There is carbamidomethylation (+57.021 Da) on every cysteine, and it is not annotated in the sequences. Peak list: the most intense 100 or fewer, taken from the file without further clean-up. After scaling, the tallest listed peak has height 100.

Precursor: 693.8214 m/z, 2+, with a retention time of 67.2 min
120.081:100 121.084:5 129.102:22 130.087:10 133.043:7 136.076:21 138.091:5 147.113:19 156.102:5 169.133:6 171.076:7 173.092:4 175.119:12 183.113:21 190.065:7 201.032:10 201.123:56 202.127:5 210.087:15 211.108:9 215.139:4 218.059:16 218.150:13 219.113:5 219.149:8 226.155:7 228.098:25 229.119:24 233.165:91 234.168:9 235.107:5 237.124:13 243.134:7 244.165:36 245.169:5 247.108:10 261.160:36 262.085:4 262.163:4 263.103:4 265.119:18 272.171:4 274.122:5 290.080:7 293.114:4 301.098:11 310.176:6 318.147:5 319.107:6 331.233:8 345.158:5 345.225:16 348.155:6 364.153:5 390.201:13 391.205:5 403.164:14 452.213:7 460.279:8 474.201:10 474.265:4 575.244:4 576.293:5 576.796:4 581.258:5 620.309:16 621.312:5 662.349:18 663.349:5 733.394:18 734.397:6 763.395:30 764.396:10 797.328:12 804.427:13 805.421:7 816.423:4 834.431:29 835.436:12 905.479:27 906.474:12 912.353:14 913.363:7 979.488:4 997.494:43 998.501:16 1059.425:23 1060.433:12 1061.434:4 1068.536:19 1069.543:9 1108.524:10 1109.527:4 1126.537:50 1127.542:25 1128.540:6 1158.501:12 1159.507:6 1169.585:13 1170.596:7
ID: GCTYTALCEIAK - almost certain
Mods: only the fixed ones
Theoretical neutral mass: 1385.6319 Da
Intensity explained: 29%
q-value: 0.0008
Precursor neutral mass: 1385.628 Da
Fragment matches: 129.102 [y1-H2O]; 130.087 [y1-NH3]; 133.043 [imm(C(cam))]; 136.076 [imm(Y)]; 147.113 [y1]; 190.065 [a2]; 201.123 [y2-NH3]; 202.127 [y2-NH3 isotope]; 218.059 [b2]; 218.150 [y2]; 301.098 [b3-H2O]; 319.107 [b3]; 331.233 [y3]; 345.158 [internal ALC]; 403.164 [internal LCE]; 460.279 [y4]; 474.201 [internal ALCE]; 576.293 [y10-H2O++]; 576.796 [y10-H2O++ isotope]; 620.309 [y5]; 621.312 [y5 isotope]; 733.394 [y6]; 734.397 [y6 isotope]; 804.427 [y7]; 905.479 [y8]; 906.474 [y8 isotope]; 1068.536 [y9]; 1069.543 [y9 isotope]; 1169.585 [y10]; 1170.596 [y10 isotope]

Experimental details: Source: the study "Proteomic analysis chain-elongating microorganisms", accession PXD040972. Digestion enzyme: trypsin. Tandem mass spectra were obtained on Q Exactive by means of HCD fragmentation.